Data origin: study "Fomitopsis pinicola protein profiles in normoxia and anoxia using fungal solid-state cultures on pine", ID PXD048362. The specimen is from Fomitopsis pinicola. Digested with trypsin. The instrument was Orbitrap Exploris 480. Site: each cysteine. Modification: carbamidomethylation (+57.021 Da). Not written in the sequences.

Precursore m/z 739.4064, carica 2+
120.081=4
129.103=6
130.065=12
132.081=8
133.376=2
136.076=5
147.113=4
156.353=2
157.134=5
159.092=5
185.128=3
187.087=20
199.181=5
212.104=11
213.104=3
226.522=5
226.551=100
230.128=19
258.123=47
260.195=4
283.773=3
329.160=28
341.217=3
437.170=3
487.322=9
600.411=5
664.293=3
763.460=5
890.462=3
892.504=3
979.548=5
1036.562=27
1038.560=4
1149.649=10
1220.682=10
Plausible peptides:
1. AWALGSEYINLLK (99%)
PTMs: none; Theoretical neutral mass: 1476.7977 Da; Precursor mass error: +0.4 ppm; Intensity explained: 52%; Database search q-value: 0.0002; Neutral mass: 1476.798 Da; Order not fixed by the main ion series: A1-W2, N10-L11
Assigned peaks: 129.103 is y(1)-H2O | 136.076 is imm(Y) | 147.113 is y(1) | 157.134 is int. AL-CO | 159.092 is imm(W) | 185.128 is int. AL | 230.128 is a(2) | 258.123 is b(2) | 260.195 is y(2) | 329.160 is b(3) | 341.217 is int. INL | 487.322 is y(4) | 600.411 is y(5) | 763.460 is y(6) | 892.504 is y(7) | 979.548 is y(8) | 1036.562 is y(9) | 1149.649 is y(10) | 1220.682 is y(11)